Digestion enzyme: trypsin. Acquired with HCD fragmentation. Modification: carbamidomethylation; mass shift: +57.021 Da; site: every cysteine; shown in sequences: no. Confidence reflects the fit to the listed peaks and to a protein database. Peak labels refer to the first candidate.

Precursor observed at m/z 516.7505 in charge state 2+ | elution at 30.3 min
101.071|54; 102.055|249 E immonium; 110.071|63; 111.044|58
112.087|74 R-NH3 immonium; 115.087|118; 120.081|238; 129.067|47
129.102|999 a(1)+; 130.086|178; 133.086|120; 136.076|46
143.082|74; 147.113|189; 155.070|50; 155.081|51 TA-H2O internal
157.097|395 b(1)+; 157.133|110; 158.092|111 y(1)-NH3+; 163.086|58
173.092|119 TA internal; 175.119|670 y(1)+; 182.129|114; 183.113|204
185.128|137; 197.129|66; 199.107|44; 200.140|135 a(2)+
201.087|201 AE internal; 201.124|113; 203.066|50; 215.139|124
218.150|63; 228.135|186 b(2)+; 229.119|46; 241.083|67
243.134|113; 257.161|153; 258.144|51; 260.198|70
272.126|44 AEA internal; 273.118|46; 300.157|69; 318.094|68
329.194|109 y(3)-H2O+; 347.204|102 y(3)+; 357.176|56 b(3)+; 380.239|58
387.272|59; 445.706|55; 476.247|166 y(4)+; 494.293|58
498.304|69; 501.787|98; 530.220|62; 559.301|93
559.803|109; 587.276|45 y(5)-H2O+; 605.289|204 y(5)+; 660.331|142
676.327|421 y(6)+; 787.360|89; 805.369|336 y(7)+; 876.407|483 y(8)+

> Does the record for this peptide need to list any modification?
Yes, the peptide is modified: carbamylation on the N-terminus.

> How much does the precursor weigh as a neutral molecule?
1031.486 Da, which is the difference m/z − 1.00728 multiplied by 2.

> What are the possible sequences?
(carb)-LAEAEETAR
Chance of being right: 99%
Could also be: none in contention

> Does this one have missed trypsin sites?
None were missed.

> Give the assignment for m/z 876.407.
mz=876.407; ion=y(8)+; description=the last 8 residues (AEAEETAR), charge 1+